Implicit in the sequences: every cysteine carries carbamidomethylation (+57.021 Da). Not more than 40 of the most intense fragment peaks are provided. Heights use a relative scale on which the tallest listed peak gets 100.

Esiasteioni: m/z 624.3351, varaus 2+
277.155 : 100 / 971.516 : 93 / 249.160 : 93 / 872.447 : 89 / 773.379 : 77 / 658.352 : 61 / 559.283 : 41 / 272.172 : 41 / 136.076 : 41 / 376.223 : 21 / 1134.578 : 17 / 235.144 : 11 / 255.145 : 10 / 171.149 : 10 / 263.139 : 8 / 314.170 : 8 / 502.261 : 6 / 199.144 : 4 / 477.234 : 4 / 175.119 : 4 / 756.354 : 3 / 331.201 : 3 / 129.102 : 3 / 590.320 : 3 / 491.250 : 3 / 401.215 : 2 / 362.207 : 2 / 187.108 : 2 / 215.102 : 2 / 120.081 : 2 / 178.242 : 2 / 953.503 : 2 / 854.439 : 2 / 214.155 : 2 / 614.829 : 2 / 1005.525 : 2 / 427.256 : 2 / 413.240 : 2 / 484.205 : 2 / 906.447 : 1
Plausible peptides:
  IYVVDVGSE[+14.0157]PR, fair, 65%
Annotated peaks: 175.119 y_1 | 272.172 y_2 | 502.261 y_4 | 559.283 y_5 | 658.352 y_6 | 773.379 y_7 | 872.447 y_8 | 971.516 y_9 | 1134.578 y_10 | 277.155 b_2 | 376.223 b_3 | 590.320 b_5 | 255.145 y_2-NH3 | 756.354 y_7-NH3 | 854.439 y_8-H2O | 953.503 y_9-H2O | 249.160 a_2 | 171.149 int VV-CO | 187.108 int VD-CO | 199.144 int VV | 215.102 int VD | 235.144 int YV-CO | 263.139 int YV | 314.170 int VVD | 362.207 int YVV | 413.240 int VVDV | 477.234 int YVVD | 136.076 imm Y

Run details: Source organism: Homo sapiens. Sample details: material: EGFR immunoprecipitate from colorectal cancer cells (in-gel digest); extract: EGFR immunoprecipitation, ~170 kDa gel band. The digesting enzyme was trypsin. How were the spectra acquired? On Orbitrap Fusion, using HCD.